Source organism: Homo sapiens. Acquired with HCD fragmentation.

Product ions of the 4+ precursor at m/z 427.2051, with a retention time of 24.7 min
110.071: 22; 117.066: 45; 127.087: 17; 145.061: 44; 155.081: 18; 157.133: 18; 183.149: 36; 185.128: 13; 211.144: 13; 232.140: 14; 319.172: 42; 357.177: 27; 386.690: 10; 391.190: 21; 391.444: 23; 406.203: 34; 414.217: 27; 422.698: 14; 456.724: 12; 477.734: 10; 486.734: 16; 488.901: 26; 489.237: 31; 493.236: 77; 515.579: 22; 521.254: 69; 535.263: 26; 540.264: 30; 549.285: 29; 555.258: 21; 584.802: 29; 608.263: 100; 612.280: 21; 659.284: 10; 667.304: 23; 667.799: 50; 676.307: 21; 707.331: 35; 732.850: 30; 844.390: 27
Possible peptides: {"SGPLQNHQHVDSSSGR": "99%"}
Formula: C68H108N26O26; Bond coverage: 13 of 15; Protein match: AMMECR1-like protein (AMMECR1L, Q6DCA0); Protein positions: 46-61; Organism: Homo sapiens
Fragment ions: 110.07 immonium H, 117.07 a2, 127.09 internal GP-CO, 145.06 b2, 155.08 internal GP, 183.15 internal PL-CO, 211.14 internal PL, 232.14 y2, 319.17 y3, 391.19 y14^4+, 391.44 y14^4+ iso1, 406.20 y4, 422.70 y8^2+, 488.90 y13^3+, 489.24 y13^3+ iso1, 493.24 y5, 521.25 y14^3+, 540.26 y15^3+, 555.26 y10^2+, 608.26 y6, 612.28 y11^2+, 667.30 y12-H2O^2+, 667.80 y12-NH3^2+, 676.31 y12^2+, 707.33 y7, 732.85 y13^2+, 844.39 y8